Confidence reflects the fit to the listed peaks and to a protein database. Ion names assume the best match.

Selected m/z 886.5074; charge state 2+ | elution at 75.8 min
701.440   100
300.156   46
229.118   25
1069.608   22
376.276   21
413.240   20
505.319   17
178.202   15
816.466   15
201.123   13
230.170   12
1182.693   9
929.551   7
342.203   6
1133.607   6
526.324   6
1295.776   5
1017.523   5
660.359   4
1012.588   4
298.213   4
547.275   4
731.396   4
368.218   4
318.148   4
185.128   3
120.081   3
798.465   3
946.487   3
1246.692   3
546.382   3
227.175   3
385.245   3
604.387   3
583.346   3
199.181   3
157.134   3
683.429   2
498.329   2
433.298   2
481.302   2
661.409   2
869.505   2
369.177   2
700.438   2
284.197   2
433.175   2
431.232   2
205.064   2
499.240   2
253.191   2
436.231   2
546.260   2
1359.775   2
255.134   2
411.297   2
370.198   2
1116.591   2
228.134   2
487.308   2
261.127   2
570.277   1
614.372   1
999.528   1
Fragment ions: y_4 at 701.44, b_3 at 300.16, b_2 at 229.12, y_8-CH4SO at 1069.61, y_1 at 376.28, b_4 at 413.24, y_2 at 505.32, y_5 at 816.47, a_2 at 201.12, cleaved tag at 230.17, y_9-CH4SO at 1182.69, y_6 at 929.55, y_8 at 1133.61, b_5 at 526.32, y_10-CH4SO at 1295.78, y_7-CH4SO at 1012.59, internal LAI at 298.21, internal LGM[+15.9949] at 318.15, internal LA at 185.13, y_9 at 1246.69, internal IL at 227.18, a_4 at 385.25, y_3 at 604.39, internal IL-CO at 199.18, internal LA-CO at 157.13, y_4-H2O at 683.43, a_5 at 498.33, internal LLG at 284.20, internal GM[+15.9949]LD at 433.18, internal LLGM[+15.9949] at 431.23, internal GM[+15.9949] at 205.06, y_10 at 1359.78, internal LAIL at 411.30, y_8-NH3 at 1116.59, y_2-H2O at 487.31, internal M[+15.9949]L at 261.13
Match: DLAILLGM[+15.9949]LDPVEK[+229.1629] (confident, 99%)
Modifications: oxidation on M8 and a TMT 6/10/11-plex tag on K14
Mass error: -0.1 ppm
Cleavages seen: 11 of 13
Protein: Peroxiredoxin-6 (Prdx6, O08709)
Protein positions: 109-122
Neutral mass: 1771.000 Da

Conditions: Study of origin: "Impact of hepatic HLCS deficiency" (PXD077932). Sampled organism(s): Mus musculus. Sample details: run type: fraction series; material: liver; genotype: Hlcs floxed; time: 24 h fasted; tmt mix: eGFP-injected control and iCre-injected Hlcs liver knockout; fraction: 3. Digestion protease: trypsin. The instrument in this experiment was Orbitrap Fusion Lumos; ions were fragmented by HCD.